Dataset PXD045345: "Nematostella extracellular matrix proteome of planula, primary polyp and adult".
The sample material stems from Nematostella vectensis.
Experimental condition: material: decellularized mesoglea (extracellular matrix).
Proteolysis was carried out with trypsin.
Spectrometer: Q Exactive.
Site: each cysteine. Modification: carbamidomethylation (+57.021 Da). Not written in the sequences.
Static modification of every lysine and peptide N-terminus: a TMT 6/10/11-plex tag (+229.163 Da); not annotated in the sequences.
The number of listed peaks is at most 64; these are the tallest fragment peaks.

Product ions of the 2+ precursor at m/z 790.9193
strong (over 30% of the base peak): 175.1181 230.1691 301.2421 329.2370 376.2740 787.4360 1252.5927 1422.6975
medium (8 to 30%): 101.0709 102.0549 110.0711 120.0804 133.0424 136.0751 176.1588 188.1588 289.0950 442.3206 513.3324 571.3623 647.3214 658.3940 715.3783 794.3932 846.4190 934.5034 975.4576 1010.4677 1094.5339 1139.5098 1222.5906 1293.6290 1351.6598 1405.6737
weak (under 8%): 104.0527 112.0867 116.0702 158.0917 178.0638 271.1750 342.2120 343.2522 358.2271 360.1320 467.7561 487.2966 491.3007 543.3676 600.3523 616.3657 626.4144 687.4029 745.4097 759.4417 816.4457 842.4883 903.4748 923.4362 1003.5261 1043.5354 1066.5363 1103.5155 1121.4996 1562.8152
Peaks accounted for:
y1+ 175.1181
y4+ 487.2966
y5+ 647.3214
y6+ 794.3932
y7+ 923.4362
y8+ 1010.4677
y9+ 1139.5098
y10+ 1252.5927
b1+ 329.2370
b2+ 442.3206
b3+ 571.3623
b4+ 658.3940
b5+ 787.4360
b6+ 934.5034
b7+ 1094.5339
b8+ 1222.5906
b9+ 1293.6290
y1-NH3+ 158.0917
y2-NH3+ 271.1750
y3-NH3+ 342.2120
y9-H2O+ 1121.4996
a1+ 301.2421
a3+ 543.3676
a5+ 759.4417
a7+ 1066.5363
internal CQ 289.0950
internal CQA 360.1320
Q immonium 101.0709
E immonium 102.0549
R-NH3 immonium 112.0867
F immonium 120.0804
C(cam) immonium 133.0424
tag ion 230.1691
Top candidate: VLESEFCQAIR
Confidence: 0.99
Molecular formula: C66[13C]4H114N17[15N]O21S | Share of listed intensity explained: 68% | Neutral mass: 1579.824 Da